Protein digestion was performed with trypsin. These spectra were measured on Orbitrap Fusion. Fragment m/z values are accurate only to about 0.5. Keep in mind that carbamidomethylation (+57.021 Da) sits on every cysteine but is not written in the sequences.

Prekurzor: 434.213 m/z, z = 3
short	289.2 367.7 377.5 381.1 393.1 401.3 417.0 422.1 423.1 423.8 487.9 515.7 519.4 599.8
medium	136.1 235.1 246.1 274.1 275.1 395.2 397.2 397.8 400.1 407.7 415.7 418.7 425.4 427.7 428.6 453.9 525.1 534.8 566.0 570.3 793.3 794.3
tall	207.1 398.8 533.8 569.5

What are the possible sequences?
YACIPEEYKK (confidence 99%)

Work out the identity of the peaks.
ion	m/z
y8 2+	533.8
y9 2+	569.5
a2	207.1
y8-H2O 2+ or y8-NH3 2+	525.1
y6	793.3
b2	235.1
imm Y	136.1
y7 2+	453.9
y6 2+	397.2
parent-H2O 3+	428.6
y2	275.1
b3	395.2
y6 iso1	794.3
b6 2+	367.7

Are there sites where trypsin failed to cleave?
Yes: after K9 (1 in all).